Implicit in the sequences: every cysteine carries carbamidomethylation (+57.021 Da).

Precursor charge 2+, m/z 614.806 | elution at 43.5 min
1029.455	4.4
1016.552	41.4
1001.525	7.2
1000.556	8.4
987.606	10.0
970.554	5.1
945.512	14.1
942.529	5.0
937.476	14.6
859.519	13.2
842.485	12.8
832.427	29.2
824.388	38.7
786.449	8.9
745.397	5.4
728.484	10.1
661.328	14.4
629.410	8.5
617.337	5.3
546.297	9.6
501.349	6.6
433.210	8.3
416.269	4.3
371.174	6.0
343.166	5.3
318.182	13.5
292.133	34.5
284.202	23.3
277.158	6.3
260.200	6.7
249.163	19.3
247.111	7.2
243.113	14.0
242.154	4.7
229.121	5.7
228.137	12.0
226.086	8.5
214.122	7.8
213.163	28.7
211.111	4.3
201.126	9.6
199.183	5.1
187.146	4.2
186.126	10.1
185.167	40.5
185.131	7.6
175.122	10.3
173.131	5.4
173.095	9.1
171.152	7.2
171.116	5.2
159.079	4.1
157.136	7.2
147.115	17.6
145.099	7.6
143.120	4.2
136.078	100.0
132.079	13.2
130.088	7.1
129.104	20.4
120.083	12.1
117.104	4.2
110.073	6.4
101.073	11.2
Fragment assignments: [(147.115, "y1 +K"), (318.182, "y3 +GN"), (433.210, "y4 +D"), (546.297, "y5 +I"), (661.328, "y6 +D"), (824.388, "y7 +Y"), (937.476, "y8 +L"), (292.133, "b3 +GAY"), (129.104, "y1-H2O"), (130.088, "y1-NH3"), (101.073, "a2"), (136.078, "imm(Y)")]
First choice: GAYLYDIDGNK, very strong, 99%
Molecular formula: C55H81N13O19; Share of listed intensity explained: 35%; Source protein: Glutamate-1-semialdehyde 2,1-aminomutase (hemL, A0A1D2KDS5); Neutral mass: 1227.597 Da; Order not shown by the fragments: G1-Y3, G9-N10
Looks chimeric with: NQQMVQLQIK (2+, m/z 615.34): b2 243.113, y2 260.200, b3 371.174, y4 501.349, y5 629.410, y7 859.519

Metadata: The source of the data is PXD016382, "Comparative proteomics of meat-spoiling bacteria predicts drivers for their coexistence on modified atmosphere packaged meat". Digestion: trypsin. Instrument: Q Exactive HF-X; fragmentation: HCD.